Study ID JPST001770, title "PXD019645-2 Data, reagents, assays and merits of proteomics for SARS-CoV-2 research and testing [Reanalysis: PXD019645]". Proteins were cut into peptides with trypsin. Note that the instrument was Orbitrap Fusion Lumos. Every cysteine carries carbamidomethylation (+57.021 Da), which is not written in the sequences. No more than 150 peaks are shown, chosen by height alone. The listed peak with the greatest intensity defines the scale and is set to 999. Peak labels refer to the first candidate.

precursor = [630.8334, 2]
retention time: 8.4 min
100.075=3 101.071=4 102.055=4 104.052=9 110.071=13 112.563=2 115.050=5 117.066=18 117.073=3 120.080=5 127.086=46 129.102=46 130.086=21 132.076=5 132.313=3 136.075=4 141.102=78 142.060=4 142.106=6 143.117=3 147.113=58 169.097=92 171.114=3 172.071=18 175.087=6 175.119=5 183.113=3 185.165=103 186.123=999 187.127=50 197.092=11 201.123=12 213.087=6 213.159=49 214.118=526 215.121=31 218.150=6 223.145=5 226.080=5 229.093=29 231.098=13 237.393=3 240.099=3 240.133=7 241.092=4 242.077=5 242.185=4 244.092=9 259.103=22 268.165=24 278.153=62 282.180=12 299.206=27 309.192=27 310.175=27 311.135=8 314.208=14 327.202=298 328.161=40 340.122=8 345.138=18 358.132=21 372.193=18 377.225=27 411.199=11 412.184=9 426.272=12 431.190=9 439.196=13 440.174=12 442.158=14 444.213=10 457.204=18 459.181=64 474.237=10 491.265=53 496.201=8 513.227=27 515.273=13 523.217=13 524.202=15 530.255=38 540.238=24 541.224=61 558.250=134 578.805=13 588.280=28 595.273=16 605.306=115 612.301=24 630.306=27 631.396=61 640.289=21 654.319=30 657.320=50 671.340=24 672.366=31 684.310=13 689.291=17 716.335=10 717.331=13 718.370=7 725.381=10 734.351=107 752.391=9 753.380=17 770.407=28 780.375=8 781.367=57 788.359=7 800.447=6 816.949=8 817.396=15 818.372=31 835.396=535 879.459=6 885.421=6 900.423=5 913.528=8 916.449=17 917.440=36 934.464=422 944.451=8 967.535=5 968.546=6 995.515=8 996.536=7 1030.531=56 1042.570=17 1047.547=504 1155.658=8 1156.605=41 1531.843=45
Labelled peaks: 102.055 = E immonium | 104.052 = M immonium | 129.102 = y1-H2O+ | 130.086 = y1-NH3+ | 147.113 = y1+ | 183.113 = int(VT-H2O) | 185.165 = int(VL-CO) | 186.123 = a2+ | 187.127 = a2+ M+1 | 197.092 = b2-NH3+ | 201.123 = int(VT) | 213.087 = int(TE-H2O) | 213.159 = int(VL) | 214.118 = b2+ | 215.121 = b2+ M+1 | 226.080 = int(EN-H2O) | 229.093 = int(NN) | 231.098 = int(TE) | 244.092 = int(EN) | 278.153 = y2+ | 299.206 = a3+ | 309.192 = b3-H2O+ | 310.175 = b3-NH3+ | 314.208 = int(LVT) | 327.202 = b3+ | 328.161 = int(NNV) | 345.138 = int(TEN) | 377.225 = y3+ | 426.272 = b4+ | 457.204 = int(ENNV) | 459.181 = int(TENN) | 474.237 = y4-NH3+ | 491.265 = y4+ | 515.273 = y9-H2O++ | 588.280 = y5-NH3+ | 605.306 = y5+ | 716.335 = y6-H2O+ | 734.351 = y6+ | 752.391 = b7-H2O+ | 753.380 = b7-NH3+ | 770.407 = b7+ | 818.372 = y7-NH3+ | 835.396 = y7+ | 916.449 = y8-H2O+ | 917.440 = y8-NH3+ | 934.464 = y8+ | 1030.531 = y9-NH3+ | 1047.547 = y9+
Hits:
1. NVLVTENNVMK, 99%
Mods: none
Formula: C53H93N15O18S
Calculated mass: 1259.6544 Da
Intensity explained: 75%
Cleavages seen: 9 of 10
Order not fixed by the main ion series: N1-V2